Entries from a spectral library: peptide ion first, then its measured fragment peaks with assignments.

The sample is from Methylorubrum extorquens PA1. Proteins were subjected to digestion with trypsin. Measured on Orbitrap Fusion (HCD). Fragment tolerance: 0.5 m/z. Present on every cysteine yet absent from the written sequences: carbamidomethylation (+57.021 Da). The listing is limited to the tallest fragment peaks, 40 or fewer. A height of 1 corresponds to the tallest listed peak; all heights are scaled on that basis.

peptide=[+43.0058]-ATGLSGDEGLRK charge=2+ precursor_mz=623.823
129.19 <0.08> y1-H2O
173.06 <0.11>
175.05 <0.07>
198.18 <0.06> b2-H2O
201.15 <0.07>
216.13 <0.09> b2
244.14 <0.07>
246.12 <0.08>
255.05 <0.56> b3-H2O
272.18 <0.06>
273.06 <0.48> b3
315.18 <0.08>
377.14 <0.06>
386.18 <0.12> b4
412.22 <0.06>
431.32 <0.23> y8++
473.28 <0.15> b5 or y4
487.89 <0.16> y9++
516.41 <0.20> y10++
531.10 <0.12>
557.92 <0.09> y11-H2O++
566.91 <0.62> y11++
581.49 <0.07>
584.36 <0.07> y5-H2O
593.30 <0.23>
593.91 <0.08>
602.42 <1.00> y5
603.45 <0.07> y5 13C
605.70 <0.06>
615.08 <0.41> precursor-H2O++
615.97 <0.09>
717.49 <0.06> y6
733.33 <0.13>
774.47 <0.28> y7
775.43 <0.08> y7 13C
861.44 <0.75> y8
862.54 <0.25> y8 13C
974.66 <0.08> y9
975.52 <0.09>
1031.56 <0.14> y10
Estimated probability: 0.90